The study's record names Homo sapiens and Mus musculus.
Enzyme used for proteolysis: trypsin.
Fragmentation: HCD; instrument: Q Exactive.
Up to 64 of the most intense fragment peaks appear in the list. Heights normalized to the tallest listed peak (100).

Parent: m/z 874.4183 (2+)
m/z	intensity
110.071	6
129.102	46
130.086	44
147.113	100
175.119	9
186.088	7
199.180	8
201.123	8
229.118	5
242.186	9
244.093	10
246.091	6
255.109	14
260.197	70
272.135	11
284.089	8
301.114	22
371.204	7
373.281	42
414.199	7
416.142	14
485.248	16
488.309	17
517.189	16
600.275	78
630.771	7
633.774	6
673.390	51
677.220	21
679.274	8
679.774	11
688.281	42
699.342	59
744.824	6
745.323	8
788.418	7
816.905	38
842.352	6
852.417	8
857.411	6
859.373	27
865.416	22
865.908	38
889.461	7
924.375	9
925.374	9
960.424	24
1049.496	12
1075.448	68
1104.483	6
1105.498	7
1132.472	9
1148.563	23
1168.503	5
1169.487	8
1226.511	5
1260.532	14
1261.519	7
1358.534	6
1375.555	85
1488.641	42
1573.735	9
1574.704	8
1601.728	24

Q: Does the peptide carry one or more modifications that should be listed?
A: Yes, the peptide is modified: carbamidomethylation on C7 and deamidation on N9.

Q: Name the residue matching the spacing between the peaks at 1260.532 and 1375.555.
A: Spacing 115.023 -> aspartate (D), residue mass 115.027.

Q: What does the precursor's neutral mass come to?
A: That works out to 1746.822 Da: (m/z − 1.00728) × 2.

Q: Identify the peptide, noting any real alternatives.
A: DRVNDVC(cam)TN(deam)GQDLIK - confident, 99%

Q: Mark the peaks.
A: 129.102 y1-H2O | 130.086 y1-NH3 | 147.113 y1 | 186.088 int GQ | 201.123 int DL-CO | 229.118 int DL | 242.186 y2-H2O | 244.093 int QD | 255.109 b2-NH3 | 260.197 y2 | 272.135 b2 | 301.114 int N(deam)GQ | 371.204 b3 | 373.281 y3 | 414.199 int GQDL | 416.142 int N(deam)GQD | 485.248 b4 | 488.309 y4 | 600.275 b5 | 630.771 b11++ | 673.390 y6 | 679.274 b12-H2O++ | 679.774 b12-NH3++ | 688.281 b12++ | 699.342 b6 | 744.824 b13++ | 745.323 b13++ 13C | 788.418 y7 | 816.905 y14++ | 842.352 b7-NH3 | 859.373 b7 | 865.416 prec-H2O++ | 865.908 prec-NH3++ | 889.461 y8 | 960.424 b8 | 1049.496 y9 | 1075.448 b9 | 1104.483 a10 | 1132.472 b10 | 1148.563 y10 | 1260.532 b11 | 1358.534 b12-NH3 | 1375.555 b12 | 1488.641 b13 | 1573.735 a14 | 1601.728 b14

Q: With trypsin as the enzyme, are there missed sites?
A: 1 missed: after R2.

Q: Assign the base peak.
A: The peak at m/z 147.113 is assigned to y1, which represents the last residue (K), charge 1+.